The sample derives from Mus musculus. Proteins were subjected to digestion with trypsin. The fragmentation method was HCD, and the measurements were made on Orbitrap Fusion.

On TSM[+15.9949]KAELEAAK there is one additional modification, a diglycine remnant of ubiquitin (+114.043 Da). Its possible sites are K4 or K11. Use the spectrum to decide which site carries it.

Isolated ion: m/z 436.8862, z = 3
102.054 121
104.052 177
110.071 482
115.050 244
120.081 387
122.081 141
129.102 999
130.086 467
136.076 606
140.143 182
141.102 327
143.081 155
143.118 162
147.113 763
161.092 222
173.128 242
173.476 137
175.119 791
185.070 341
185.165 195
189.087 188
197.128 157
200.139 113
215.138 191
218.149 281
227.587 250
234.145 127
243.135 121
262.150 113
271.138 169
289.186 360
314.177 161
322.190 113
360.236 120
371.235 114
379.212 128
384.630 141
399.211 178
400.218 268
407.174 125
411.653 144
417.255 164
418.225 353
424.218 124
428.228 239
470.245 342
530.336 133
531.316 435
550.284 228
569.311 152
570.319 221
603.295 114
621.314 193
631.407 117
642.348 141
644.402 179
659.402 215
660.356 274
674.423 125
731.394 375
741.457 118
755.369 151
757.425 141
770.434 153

K4, not K11, is consistent with y1 at 147.113, y5 at 531.316 and y7 at 731.394. With the modification at K4, the peptide reads TSM[+15.9949]K[+114.0429]AELEAAK.

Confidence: 0.99
Ion assignments:
- y1, 147.113
- y2, 218.149
- y3, 289.186
- y4, 418.225
- y5, 531.316
- y6, 660.356
- y7, 731.394
- b2, 189.087
- y1-H2O, 129.102
- y1-NH3, 130.086
- y2-H2O, 200.139
- y4-H2O, 400.218
- y6-H2O, 642.348
- a2, 161.092
- E immonium, 102.054
- M immonium, 104.052